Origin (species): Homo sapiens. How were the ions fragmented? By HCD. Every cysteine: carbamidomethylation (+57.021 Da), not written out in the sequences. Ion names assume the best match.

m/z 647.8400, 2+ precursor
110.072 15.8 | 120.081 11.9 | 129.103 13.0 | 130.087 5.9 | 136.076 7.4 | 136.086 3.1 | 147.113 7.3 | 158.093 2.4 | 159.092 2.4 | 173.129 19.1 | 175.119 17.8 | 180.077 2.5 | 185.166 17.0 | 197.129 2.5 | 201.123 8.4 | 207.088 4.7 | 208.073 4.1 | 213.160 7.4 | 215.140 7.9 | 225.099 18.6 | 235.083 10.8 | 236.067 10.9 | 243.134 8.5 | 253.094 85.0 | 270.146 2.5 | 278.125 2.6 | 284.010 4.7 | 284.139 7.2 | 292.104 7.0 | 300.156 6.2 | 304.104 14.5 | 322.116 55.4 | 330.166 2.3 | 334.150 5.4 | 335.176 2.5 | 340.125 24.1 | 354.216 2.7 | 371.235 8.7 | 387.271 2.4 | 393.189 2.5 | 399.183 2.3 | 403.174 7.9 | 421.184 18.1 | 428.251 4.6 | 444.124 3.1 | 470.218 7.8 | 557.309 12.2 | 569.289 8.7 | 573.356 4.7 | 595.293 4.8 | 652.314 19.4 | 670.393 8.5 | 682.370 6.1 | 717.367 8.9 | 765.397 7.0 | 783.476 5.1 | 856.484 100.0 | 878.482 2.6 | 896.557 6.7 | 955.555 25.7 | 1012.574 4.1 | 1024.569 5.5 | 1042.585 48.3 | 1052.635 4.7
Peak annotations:
* 175.119 = y1
* 387.271 = y3
* 573.356 = y4
* 856.484 = y6
* 955.555 = y7
* 1042.585 = y8
* 253.094 = b2
* 340.125 = b3
* 158.093 = y1-NH3
* 1024.569 = y8-H2O
* 235.083 = b2-H2O
* 322.116 = b3-H2O
* 421.184 = b4-H2O
* 225.099 = a2
* 185.166 = int(VI-CO)
* 197.129 = int(VP)
* 213.160 = int(VI)
* 284.139 = int(PW)
* 470.218 = int(PWW)
* 569.289 = int(VPWW)
* 682.370 = int(PWWVI)
* 110.072 = imm H
* 159.092 = imm W
Call: DHSVPWWVIR (99%)
Molecular formula: C62H87N17O14 | Monoisotopic mass: 1293.6618 Da | Precursor mass error: +2.8 ppm | Bonds covered: 6 of 9 | Neutral mass: 1293.665 Da | Order taken from the database: D1-H2, P5-W6, V8-I9